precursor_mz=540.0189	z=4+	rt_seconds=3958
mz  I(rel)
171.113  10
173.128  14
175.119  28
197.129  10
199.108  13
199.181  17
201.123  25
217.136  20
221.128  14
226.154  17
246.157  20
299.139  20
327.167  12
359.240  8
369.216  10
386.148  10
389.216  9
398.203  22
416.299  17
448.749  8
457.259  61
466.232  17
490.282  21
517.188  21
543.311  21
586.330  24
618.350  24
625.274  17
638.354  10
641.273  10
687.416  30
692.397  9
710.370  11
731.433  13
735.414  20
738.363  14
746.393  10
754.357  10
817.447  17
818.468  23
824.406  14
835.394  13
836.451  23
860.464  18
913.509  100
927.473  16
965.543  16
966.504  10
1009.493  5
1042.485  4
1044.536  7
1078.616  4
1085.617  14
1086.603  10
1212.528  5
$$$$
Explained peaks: 389.216 = y3 +QNK; 687.416 = y6 +GIK; 913.509 = y8 +PE; 457.259 = y8++; 1044.536 = y9 +M; 824.406 = y14++; 625.274 = b6; 738.363 = b7 +I; 448.749 = y8-NH3++; 710.370 = a7
Possible sequences:
1. AAVMHDILDM[Oxidation]MPEGIKQNK (tentative, 60%)
2. AAVMHDILDMM[Oxidation]PEGIKQNK (doubtful, 20%)
3. AAVM[Oxidation]HDILDMMPEGIKQNK (doubtful, 10%)
Protein: Pre-mRNA-processing-splicing factor 8 (Prpf8, Q99PV0)
Location: 687-705
Protein's organism: Mus musculus

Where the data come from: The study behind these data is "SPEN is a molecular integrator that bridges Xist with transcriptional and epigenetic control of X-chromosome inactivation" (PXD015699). Source organism: Mus musculus. Experimental condition: material: nuclear extract; extract: GFP-trap immunoprecipitate. Proteolysis was carried out with trypsin. Peptides were fragmented with HCD and the spectra were recorded on Q Exactive HF-X.